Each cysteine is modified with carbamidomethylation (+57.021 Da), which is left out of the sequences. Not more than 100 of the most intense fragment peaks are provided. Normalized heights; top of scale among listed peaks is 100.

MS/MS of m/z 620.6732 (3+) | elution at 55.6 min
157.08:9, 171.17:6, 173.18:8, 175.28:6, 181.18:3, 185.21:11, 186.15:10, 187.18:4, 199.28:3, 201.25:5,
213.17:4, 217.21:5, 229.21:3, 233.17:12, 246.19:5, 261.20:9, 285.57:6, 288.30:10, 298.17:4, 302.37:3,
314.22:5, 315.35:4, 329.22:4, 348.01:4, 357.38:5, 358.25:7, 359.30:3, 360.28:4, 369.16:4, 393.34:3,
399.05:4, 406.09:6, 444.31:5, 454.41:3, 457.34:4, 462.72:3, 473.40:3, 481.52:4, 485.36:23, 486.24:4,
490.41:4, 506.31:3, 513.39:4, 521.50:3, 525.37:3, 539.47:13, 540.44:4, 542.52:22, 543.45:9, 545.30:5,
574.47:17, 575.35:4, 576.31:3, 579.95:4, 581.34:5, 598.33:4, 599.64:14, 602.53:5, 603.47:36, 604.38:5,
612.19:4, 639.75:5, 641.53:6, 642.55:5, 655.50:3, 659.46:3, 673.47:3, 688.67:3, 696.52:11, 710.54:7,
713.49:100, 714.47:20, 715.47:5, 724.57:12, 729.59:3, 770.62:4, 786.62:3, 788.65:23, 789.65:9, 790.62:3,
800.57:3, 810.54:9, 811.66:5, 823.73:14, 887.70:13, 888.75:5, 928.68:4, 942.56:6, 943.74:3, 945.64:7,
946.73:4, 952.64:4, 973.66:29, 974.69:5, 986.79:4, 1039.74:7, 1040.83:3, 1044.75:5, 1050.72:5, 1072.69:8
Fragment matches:
- y3 +M[+15.9949]VK, 393.34
- y5 +PL, 603.47
- y7 +GK, 788.65
- y8 +V, 887.70
- y9 +Y, 1050.72
- y10(2+) +P, 574.47
- b4, 485.36
- b6 +LD, 713.49
- b7 +P, 810.54
- b8 +Y, 973.66
- b9 +V, 1072.69
- y7-18, 770.62
- b6-17, 696.52
- b4 iso1, 486.24
- y5 iso1, 604.38
- b6 iso1, 714.47
- y7 iso1, 789.65
- b7 iso1, 811.66
- y8 iso1, 888.75
- b8 iso1, 974.69
Candidate peptides:
1. RVNDLDPYVGKPLM[+15.9949]VK	0.99
Monoisotopic mass: 1858.9975 Da
Share of listed intensity explained: 43%
Bond coverage: 7 of 15
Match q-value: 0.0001
Source protein: Small ribosomal subunit protein bS1 (DR_1983, Q9RSY6)
Species: Deinococcus radiodurans
Residues the ladder does not order: R1-D4, L5-D6, G10-K11, P12-L13, M14-K16

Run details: This one is from Deinococcus radiodurans R1 = ATCC 13939 = DSM 20539. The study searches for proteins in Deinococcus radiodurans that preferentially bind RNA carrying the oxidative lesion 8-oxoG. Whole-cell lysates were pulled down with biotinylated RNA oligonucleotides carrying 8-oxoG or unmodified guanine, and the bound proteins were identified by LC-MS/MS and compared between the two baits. Sample details: strain: R1 (ATCC 13939); material: whole-cell lysate; genotype: wild type; treatment: 8-oxoG-modified RNA bait; medium: TGY; time: harvested at OD600 0.8; extract: RNA affinity pull-down eluate. Proteins were proteolysed with trypsin. The technique used to fragment the peptides was HCD. The fragment scans are low resolution (about ±0.5 m/z).